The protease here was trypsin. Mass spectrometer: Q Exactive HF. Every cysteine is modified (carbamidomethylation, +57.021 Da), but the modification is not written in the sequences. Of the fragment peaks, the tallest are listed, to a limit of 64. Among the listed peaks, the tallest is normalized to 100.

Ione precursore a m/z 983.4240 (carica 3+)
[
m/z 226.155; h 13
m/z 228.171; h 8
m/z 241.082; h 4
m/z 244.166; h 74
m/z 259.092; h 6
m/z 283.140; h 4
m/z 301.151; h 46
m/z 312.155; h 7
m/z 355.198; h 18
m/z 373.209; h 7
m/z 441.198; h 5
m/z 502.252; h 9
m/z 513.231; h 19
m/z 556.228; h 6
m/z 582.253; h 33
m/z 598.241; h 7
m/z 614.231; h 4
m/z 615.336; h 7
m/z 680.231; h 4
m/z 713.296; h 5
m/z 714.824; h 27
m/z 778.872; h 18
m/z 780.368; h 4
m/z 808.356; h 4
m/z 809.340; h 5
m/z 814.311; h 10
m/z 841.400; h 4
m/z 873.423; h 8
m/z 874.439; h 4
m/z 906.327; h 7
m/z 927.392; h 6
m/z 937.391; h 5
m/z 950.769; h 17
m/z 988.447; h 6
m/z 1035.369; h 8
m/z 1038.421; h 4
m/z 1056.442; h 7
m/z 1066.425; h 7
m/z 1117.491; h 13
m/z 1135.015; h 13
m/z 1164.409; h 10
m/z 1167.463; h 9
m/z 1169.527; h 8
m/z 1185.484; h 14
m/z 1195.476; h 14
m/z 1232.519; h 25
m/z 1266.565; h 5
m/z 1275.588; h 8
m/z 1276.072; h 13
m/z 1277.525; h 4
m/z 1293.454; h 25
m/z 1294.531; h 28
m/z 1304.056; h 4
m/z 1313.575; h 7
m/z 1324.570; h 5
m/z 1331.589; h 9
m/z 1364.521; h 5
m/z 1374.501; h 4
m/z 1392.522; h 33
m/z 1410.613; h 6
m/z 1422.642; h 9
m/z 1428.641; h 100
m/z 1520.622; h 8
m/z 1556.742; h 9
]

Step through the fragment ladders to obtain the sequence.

For the precursor at m/z 983.4240 in charge state 3+, the neutral mass is 2947.250 Da.

y series, read from the C-terminus, starting from water plus a proton (19.018):
y2 244.166: +225.148 = maybe K + P; order not shown
y3 373.209: +129.043 = E
y4 502.252: +129.043 = E
y5 615.336: +113.084 = L/I
y7 873.423: +258.087 = tentatively E + E
y8 988.447: +115.024 = D
y9 1117.491: +129.044 = E
y10 1232.519: +115.028 = D
y11 1331.589: +99.070 = V
y12 1428.641: +97.052 = P
y13 1556.742: +128.101 = K
From the final y ion to the whole peptide (MH+): 1391.52 = a gap that this step does not resolve

The b-ion series, read from the N-terminus, with a start of 1.007 (one proton):
b? 301.151: +300.144 = a gap that this step does not resolve
b? 513.231: +212.080 = maybe D + P; order not shown
b? 680.231: +167.000 = S(+79.97)
b? 906.327: +226.096 = maybe E + P; order not shown
b? 1035.369: +129.042 = E
b? 1164.409: +129.040 = E
b? 1293.454: +129.045 = E
b? 1392.522: +99.068 = V
b? 1520.622: +128.100 = K

So far the sequence reads {300.144}{212.080}S[Phospho]{226.096}EEEVKPVDED{258.087}LEE{225.148}, with masses in place of the unread parts. Leu and Ile weigh the same, so both are written L.

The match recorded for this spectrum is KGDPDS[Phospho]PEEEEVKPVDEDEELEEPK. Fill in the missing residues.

KGD weighs 300.143, for the gap of 300.144.
PD weighs 212.080, for the gap of 212.080.
PE weighs 226.095, for the gap of 226.096.
EE weighs 258.085, for the gap of 258.087.
PK weighs 225.148, for the gap of 225.148.
The whole peptide comes to 2947.238 Da, against 2947.250 measured.

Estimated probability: 99%
Peak annotations:
| m/z | ion |
|---|---|
| 226.155 | y2-H2O |
| 228.171 | int VK |
| 241.082 | int EE-H2O |
| 244.166 | y2 |
| 259.092 | int EE |
| 283.140 | b3-H2O |
| 301.151 | b3 |
| 312.155 | int PVD |
| 355.198 | y3-H2O |
| 373.209 | y3 |
| 441.198 | int PVDE |
| 502.252 | y4 |
| 513.231 | b5 |
| 556.228 | int PVDED |
| 582.253 | b6-H3PO4 |
| 598.241 | b11-H3PO4^2 |
| 614.231 | int PEEEE |
| 615.336 | y5 |
| 680.231 | b6 |
| 713.296 | int PEEEEV |
| 714.824 | y12^2 |
| 778.872 | y13^2 |
| 808.356 | b8-H3PO4 |
| 809.340 | b14^2 |
| 873.423 | y7 |
| 906.327 | b8 |
| 937.391 | b9-H3PO4 |
| 950.769 | prec-H3PO4^3 |
| 988.447 | y8 |
| 1035.369 | b9 |
| 1038.421 | b18^2 |
| 1066.425 | b10-H3PO4 |
| 1117.491 | y9 |
| 1135.015 | y19^2 |
| 1164.409 | b10 |
| 1167.463 | b20^2 |
| 1169.527 | y20-H3PO4^2 |
| 1195.476 | b11-H3PO4 |
| 1232.519 | y10 |
| 1293.454 | b11 |
| 1304.056 | b23-H3PO4^2 |
| 1313.575 | y11-H2O |
| 1331.589 | y11 |
| 1364.521 | a12 |
| 1374.501 | b12-H2O |
| 1392.522 | b12 |
| 1422.642 | b13-H3PO4 |
| 1428.641 | y12 |
| 1520.622 | b13 |
| 1556.742 | y13 |